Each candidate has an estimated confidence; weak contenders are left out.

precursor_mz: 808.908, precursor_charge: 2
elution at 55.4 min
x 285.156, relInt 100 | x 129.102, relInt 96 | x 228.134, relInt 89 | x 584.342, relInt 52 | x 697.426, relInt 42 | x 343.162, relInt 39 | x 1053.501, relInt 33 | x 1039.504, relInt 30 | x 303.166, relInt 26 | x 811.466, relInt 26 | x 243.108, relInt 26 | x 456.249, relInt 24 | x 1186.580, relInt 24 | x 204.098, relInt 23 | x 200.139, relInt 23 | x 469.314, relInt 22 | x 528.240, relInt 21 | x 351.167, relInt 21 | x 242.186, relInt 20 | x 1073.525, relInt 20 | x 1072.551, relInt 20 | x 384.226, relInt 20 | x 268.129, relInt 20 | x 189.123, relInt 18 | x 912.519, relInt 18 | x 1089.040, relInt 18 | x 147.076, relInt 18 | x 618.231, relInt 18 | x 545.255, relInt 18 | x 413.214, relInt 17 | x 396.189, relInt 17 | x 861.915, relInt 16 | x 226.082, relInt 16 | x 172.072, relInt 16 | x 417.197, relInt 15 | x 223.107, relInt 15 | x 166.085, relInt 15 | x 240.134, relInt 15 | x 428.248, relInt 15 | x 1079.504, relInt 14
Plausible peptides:
1) LKGGIDINTC[Carbamidomethyl]NQNGL [firm, 99%]
PTMs: carbamidomethylation on C10
Elemental formula: C66H113N21O24S
Calculated mass: 1615.7988 Da
Matched intensity: 51%
From protein: Ankyrin-2 (ANK2, Q01484)
Protein's organism: Homo sapiens
Precursor neutral mass: 1615.801 Da
Order taken from the database: L1-K2, G3-I5, G14-L15
Annotated peaks: 189.123 y2, 228.134 int GGI, 242.186 b2, 285.156 y3-18, 303.166 y3, 343.162 int DIN, 413.214 y4-18, 456.249 int IDIN, 469.314 b5, 528.240 y5-17, 584.342 b6, 697.426 b7, 811.466 b8, 912.519 b9, 1072.551 b10, 1186.580 b11

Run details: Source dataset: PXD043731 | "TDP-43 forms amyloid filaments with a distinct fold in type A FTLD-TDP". Sample organism: Homo sapiens. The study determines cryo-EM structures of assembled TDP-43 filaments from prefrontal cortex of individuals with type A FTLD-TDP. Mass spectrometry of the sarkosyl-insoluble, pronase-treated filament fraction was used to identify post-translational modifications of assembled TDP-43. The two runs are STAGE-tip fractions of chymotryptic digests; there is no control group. The sample was digested using chymotrypsin. For these measurements the instrument was Orbitrap Eclipse and fragmentation was done by HCD.